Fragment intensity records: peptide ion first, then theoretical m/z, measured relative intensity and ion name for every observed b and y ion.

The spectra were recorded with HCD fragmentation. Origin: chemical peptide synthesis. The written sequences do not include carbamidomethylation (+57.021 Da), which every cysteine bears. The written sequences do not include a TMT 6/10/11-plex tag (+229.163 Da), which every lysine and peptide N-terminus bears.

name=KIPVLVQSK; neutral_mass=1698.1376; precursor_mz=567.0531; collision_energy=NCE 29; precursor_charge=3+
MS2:
m/z=294.22, I=5 "b1²⁺"
m/z=296.19, I=3 "y3²⁺"
m/z=350.76, I=61 "b2²⁺"
m/z=376.28, I=25 "y1"
m/z=399.29, I=5 "b3²⁺"
m/z=448.82, I=66 "b4²⁺"
m/z=463.31, I=38 "y2"
m/z=500.32, I=11 "y7²⁺"
m/z=505.36, I=100 "b5²⁺"
m/z=554.90, I=95 "b6²⁺"
m/z=587.43, I=5 "b1"
m/z=591.37, I=61 "y3"
m/z=618.93, I=44 "b7²⁺"
m/z=690.43, I=31 "y4"
m/z=700.51, I=14 "b2"
m/z=803.52, I=24 "y5"
m/z=999.64, I=29 "y7"
m/z=1009.72, I=5 "b5"
m/z=1108.79, I=5 "b6"

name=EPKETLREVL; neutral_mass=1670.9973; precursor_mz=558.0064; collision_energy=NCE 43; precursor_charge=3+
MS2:
m/z=132.10, I=29 "y1"
m/z=231.17, I=24 "y2"
m/z=359.21, I=100 "b1"
m/z=360.21, I=14 "y3"
m/z=407.27, I=25 "b3²⁺"
m/z=456.27, I=3 "b2"
m/z=471.79, I=49 "b4²⁺"
m/z=516.31, I=9 "y4"
m/z=522.31, I=62 "b5²⁺"
m/z=578.85, I=35 "b6²⁺"
m/z=608.88, I=4 "y8²⁺"
m/z=629.40, I=14 "y5"
m/z=656.90, I=3 "b7²⁺"
m/z=657.40, I=70 "y9²⁺"
m/z=730.45, I=19 "y6"
m/z=859.49, I=8 "y7"
m/z=1156.70, I=14 "b6"

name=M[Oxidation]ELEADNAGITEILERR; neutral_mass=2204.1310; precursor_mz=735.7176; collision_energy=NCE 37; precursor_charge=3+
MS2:
m/z=166.11, I=55 "y2²⁺"
m/z=175.12, I=54 "y1"
m/z=230.63, I=2 "y3²⁺"
m/z=287.18, I=4 "y4²⁺"
m/z=331.22, I=24 "y2"
m/z=343.72, I=29 "y5²⁺"
m/z=377.21, I=5 "b1"
m/z=408.24, I=4 "y6²⁺"
m/z=458.76, I=12 "y7²⁺"
m/z=460.26, I=4 "y3"
m/z=506.25, I=8 "b2"
m/z=515.31, I=6 "y8²⁺"
m/z=543.82, I=13 "y9²⁺"
m/z=573.35, I=6 "y4"
m/z=579.34, I=10 "y10²⁺"
m/z=619.33, I=13 "b3"
m/z=636.36, I=100 "y11²⁺"
m/z=693.87, I=5 "y12²⁺"
m/z=729.39, I=21 "y13²⁺"
m/z=748.37, I=16 "b4"
m/z=793.91, I=5 "y14²⁺"
m/z=815.47, I=5 "y6"
m/z=819.41, I=5 "b5"
m/z=850.45, I=11 "y15²⁺"
m/z=914.97, I=11 "y16²⁺"
m/z=916.52, I=9 "y7"
m/z=934.44, I=11 "b6"
m/z=1016.02, I=1 "b16²⁺"
m/z=1048.48, I=3 "b7"
m/z=1086.63, I=4 "y9"
m/z=1119.52, I=3 "b8"
m/z=1176.54, I=5 "b9"
m/z=1271.71, I=1 "y11"

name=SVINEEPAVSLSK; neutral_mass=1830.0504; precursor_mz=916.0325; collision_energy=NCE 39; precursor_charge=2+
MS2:
m/z=317.20, I=78 "b1"
m/z=376.28, I=42 "y1"
m/z=416.27, I=100 "b2"
m/z=417.27, I=9 "y6²⁺"
m/z=463.31, I=49 "y2"
m/z=529.35, I=56 "b3"
m/z=576.39, I=23 "y3"
m/z=643.40, I=38 "b4"
m/z=663.42, I=61 "y4"
m/z=762.49, I=18 "y5"
m/z=772.44, I=56 "b5"
m/z=833.53, I=7 "y6"
m/z=901.48, I=64 "b6"
m/z=930.58, I=84 "y7"
m/z=998.54, I=5 "b7"
m/z=1059.62, I=14 "y8"
m/z=1069.57, I=16 "b8"
m/z=1168.64, I=10 "b9"
m/z=1188.67, I=8 "y9"
m/z=1255.67, I=6 "b10"
m/z=1302.71, I=14 "y10"
m/z=1368.76, I=2 "b11"
m/z=1415.79, I=6 "y11"

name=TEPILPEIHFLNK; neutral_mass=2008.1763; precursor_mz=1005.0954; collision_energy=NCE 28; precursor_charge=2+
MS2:
m/z=331.22, I=16 "b1"
m/z=376.28, I=19 "y1"
m/z=460.26, I=100 "b2"
m/z=490.32, I=20 "y2"
m/z=557.31, I=4 "b3"
m/z=603.40, I=16 "y3"
m/z=613.86, I=9 "y8²⁺"
m/z=630.36, I=3 "b9²⁺"
m/z=670.40, I=32 "b4"
m/z=750.47, I=15 "y4"
m/z=760.44, I=4 "b11²⁺"
m/z=775.47, I=25 "y11²⁺"
m/z=783.48, I=79 "b5"
m/z=817.46, I=7 "b12²⁺"
m/z=839.99, I=7 "y12²⁺"
m/z=887.53, I=22 "y5"
m/z=1000.61, I=13 "y6"
m/z=1009.58, I=14 "b7"
m/z=1122.66, I=10 "b8"
m/z=1226.71, I=55 "y8"
m/z=1259.72, I=6 "b9"
m/z=1339.79, I=11 "y9"
m/z=1406.79, I=4 "b10"
m/z=1519.87, I=3 "b11"
m/z=1549.93, I=24 "y11"

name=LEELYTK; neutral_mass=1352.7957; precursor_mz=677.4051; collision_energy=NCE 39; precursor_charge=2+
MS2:
m/z=343.25, I=59 "b1"
m/z=376.28, I=74 "y1"
m/z=472.30, I=61 "b2"
m/z=477.32, I=74 "y2"
m/z=601.34, I=100 "b3"
m/z=640.39, I=59 "y3"
m/z=714.42, I=72 "b4"
m/z=753.47, I=35 "y4"
m/z=877.49, I=35 "b5"
m/z=882.51, I=28 "y5"
m/z=978.53, I=15 "b6"
m/z=1011.56, I=28 "y6"

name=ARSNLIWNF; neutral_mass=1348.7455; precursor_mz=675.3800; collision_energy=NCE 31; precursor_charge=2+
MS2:
m/z=166.09, I=10 "y1"
m/z=280.13, I=21 "y2"
m/z=329.70, I=5 "b4²⁺"
m/z=386.24, I=12 "b5²⁺"
m/z=442.78, I=43 "b6²⁺"
m/z=466.21, I=10 "y3"
m/z=535.82, I=60 "b7²⁺"
m/z=544.34, I=8 "b3"
m/z=592.84, I=100 "b8²⁺"
m/z=658.38, I=4 "b4"
m/z=771.47, I=18 "b5"
m/z=884.55, I=76 "b6"
m/z=1070.63, I=29 "b7"
m/z=1184.67, I=7 "b8"

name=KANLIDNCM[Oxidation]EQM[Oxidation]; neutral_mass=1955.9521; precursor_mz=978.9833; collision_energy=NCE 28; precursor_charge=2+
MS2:
m/z=166.05, I=16 "y1"
m/z=294.11, I=17 "y2"
m/z=423.15, I=4 "y3"
m/z=557.36, I=40 "b6²⁺"
m/z=570.19, I=7 "y4"
m/z=587.43, I=22 "b1"
m/z=614.38, I=5 "b7²⁺"
m/z=658.47, I=7 "b2"
m/z=694.39, I=22 "b8²⁺"
m/z=730.22, I=8 "y5"
m/z=767.91, I=19 "b9²⁺"
m/z=772.51, I=10 "b3"
m/z=832.43, I=56 "b10²⁺"
m/z=844.26, I=17 "y6"
m/z=885.59, I=19 "b4"
m/z=896.46, I=100 "b11²⁺"
m/z=959.29, I=5 "y7"
m/z=998.68, I=37 "b5"
m/z=1113.70, I=50 "b6"
m/z=1227.75, I=13 "b7"
m/z=1387.78, I=7 "b8"

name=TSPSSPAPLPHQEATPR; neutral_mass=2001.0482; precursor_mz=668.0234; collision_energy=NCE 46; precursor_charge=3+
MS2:
m/z=175.12, I=19 "y1"
m/z=272.17, I=26 "y2"
m/z=331.22, I=34 "b1"
m/z=373.22, I=6 "y3"
m/z=418.25, I=91 "b2"
m/z=419.71, I=18 "y7²⁺"
m/z=444.26, I=26 "y4"
m/z=468.24, I=3 "y8²⁺"
m/z=515.30, I=2 "b3"
m/z=573.30, I=27 "y5"
m/z=602.33, I=39 "b4"
m/z=689.37, I=100 "b5"
m/z=701.36, I=48 "y6"
m/z=786.42, I=6 "b6"
m/z=838.42, I=16 "y7"
m/z=857.46, I=42 "b7"
m/z=935.47, I=40 "y8"
m/z=954.51, I=1 "b8"
m/z=1048.55, I=4 "y9"
m/z=1067.59, I=2 "b9"
m/z=1145.61, I=10 "y10"
m/z=1216.64, I=1 "y11"
m/z=1313.70, I=1 "y12"

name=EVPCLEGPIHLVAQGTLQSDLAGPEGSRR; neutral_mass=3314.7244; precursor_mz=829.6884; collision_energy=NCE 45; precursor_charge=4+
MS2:
m/z=175.12, I=45 "y1"
m/z=238.14, I=5 "y4²⁺"
m/z=331.22, I=19 "y2"
m/z=351.19, I=4 "y6²⁺"
m/z=359.21, I=63 "b1"
m/z=379.70, I=8 "y7²⁺"
m/z=415.22, I=6 "y8²⁺"
m/z=458.28, I=100 "b2"
m/z=471.76, I=22 "y9²⁺"
m/z=475.27, I=10 "y4"
m/z=555.33, I=6 "b3"
m/z=604.32, I=2 "y5"
m/z=636.82, I=2 "y12²⁺"
m/z=681.36, I=25 "b10²⁺"
m/z=701.37, I=3 "y6"
m/z=715.36, I=54 "b4"
m/z=737.90, I=12 "b11²⁺"
m/z=758.39, I=6 "y7"
m/z=772.39, I=5 "y15²⁺"
m/z=787.43, I=13 "b12²⁺"
m/z=822.95, I=5 "b13²⁺"
m/z=828.45, I=23 "b5"
m/z=836.42, I=4 "y16²⁺"
m/z=871.94, I=11 "y17²⁺"
m/z=921.48, I=15 "y18²⁺"
m/z=942.51, I=15 "y9"
m/z=957.49, I=31 "b6"
m/z=978.02, I=9 "y19²⁺"
m/z=1014.51, I=51 "b7"
m/z=1046.55, I=4 "y20²⁺"
m/z=1111.57, I=8 "b8"
m/z=1144.57, I=3 "y11"
m/z=1224.65, I=26 "b9"

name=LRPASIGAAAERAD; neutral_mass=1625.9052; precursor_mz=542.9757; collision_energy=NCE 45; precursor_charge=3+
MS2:
m/z=134.04, I=11 "y1"
m/z=205.08, I=9 "y2"
m/z=250.18, I=3 "b2²⁺"
m/z=298.71, I=8 "b3²⁺"
m/z=334.23, I=13 "b4²⁺"
m/z=361.18, I=29 "y3"
m/z=377.74, I=36 "b5²⁺"
m/z=434.28, I=11 "b6²⁺"
m/z=462.80, I=47 "b7²⁺"
m/z=490.23, I=11 "y4"
m/z=498.31, I=72 "b8²⁺"
m/z=533.83, I=58 "b9²⁺"
m/z=561.26, I=38 "y5"
m/z=569.35, I=24 "b10²⁺"
m/z=596.41, I=3 "b3"
m/z=632.30, I=40 "y6"
m/z=633.87, I=13 "b11²⁺"
m/z=667.45, I=8 "b4"
m/z=703.34, I=19 "y7"
m/z=754.48, I=19 "b5"
m/z=760.36, I=100 "y8"
m/z=867.56, I=2 "b6"
m/z=873.44, I=11 "y9"
m/z=924.58, I=6 "b7"
m/z=960.47, I=13 "y10"
m/z=995.62, I=6 "b8"
m/z=1031.51, I=6 "y11"
m/z=1128.56, I=10 "y12"

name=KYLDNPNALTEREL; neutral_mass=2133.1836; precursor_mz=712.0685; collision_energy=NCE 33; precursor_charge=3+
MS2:
m/z=132.10, I=1 "y1"
m/z=294.22, I=7 "b1²⁺"
m/z=375.75, I=11 "b2²⁺"
m/z=417.25, I=7 "y3"
m/z=432.29, I=10 "b3²⁺"
m/z=489.80, I=100 "b4²⁺"
m/z=521.78, I=5 "y9²⁺"
m/z=546.83, I=39 "b5²⁺"
m/z=587.43, I=3 "b1"
m/z=595.35, I=8 "b6²⁺"
m/z=647.34, I=10 "y5"
m/z=652.37, I=21 "b7²⁺"
m/z=687.89, I=20 "b8²⁺"
m/z=744.43, I=7 "b9²⁺"
m/z=750.49, I=1 "b2"
m/z=760.42, I=8 "y6"
m/z=794.96, I=2 "b10²⁺"
m/z=831.46, I=9 "y7"
m/z=859.48, I=2 "b11²⁺"
m/z=945.50, I=6 "y8"
m/z=978.60, I=4 "b4"
m/z=1042.55, I=14 "y9"
m/z=1092.65, I=5 "b5"
m/z=1156.60, I=17 "y10"
m/z=1271.62, I=3 "y11"